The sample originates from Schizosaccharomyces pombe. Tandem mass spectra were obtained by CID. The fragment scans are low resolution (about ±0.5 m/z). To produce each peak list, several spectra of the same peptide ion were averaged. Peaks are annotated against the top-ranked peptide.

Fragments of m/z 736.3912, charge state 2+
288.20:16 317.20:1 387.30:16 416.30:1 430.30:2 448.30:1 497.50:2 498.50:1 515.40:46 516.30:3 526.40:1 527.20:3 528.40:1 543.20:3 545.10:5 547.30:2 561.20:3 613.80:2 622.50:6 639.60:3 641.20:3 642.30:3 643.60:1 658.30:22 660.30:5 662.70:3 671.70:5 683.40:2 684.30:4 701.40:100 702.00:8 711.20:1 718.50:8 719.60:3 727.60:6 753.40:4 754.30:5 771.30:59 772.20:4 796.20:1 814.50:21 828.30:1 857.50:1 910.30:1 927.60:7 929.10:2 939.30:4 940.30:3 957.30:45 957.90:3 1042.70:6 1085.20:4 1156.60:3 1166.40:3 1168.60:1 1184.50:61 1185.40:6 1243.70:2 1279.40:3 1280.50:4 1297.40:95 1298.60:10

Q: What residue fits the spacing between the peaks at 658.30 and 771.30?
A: The difference is 113.00, which corresponds to leucine or isoleucine (L/I), residue mass 113.08.

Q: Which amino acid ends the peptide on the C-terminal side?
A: R = arginine.

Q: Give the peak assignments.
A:
m/z 288.20: y(2)
m/z 658.30: y(5)
m/z 771.30: y(6)
m/z 957.30: y(8)
m/z 515.40: b(5)
m/z 814.50: b(8)
m/z 1184.50: b(11)
m/z 1297.40: b(12)
m/z 641.20: y(5)-NH3
m/z 753.40: y(6)-H2O
m/z 754.30: y(6)-NH3
m/z 683.40: b(7)-H2O
m/z 684.30: b(7)-NH3
m/z 1166.40: b(11)-H2O
m/z 1280.50: b(12)-NH3
m/z 516.30: b(5) M+1
m/z 772.20: y(6) M+1
m/z 1185.40: b(11) M+1
m/z 1298.60: b(12) M+1

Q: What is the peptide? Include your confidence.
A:
* ANISEDAIQELLR (confidence 0.99)

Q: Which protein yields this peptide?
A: Riboflavin kinase (fmn1, O74866), residues 46 to 58.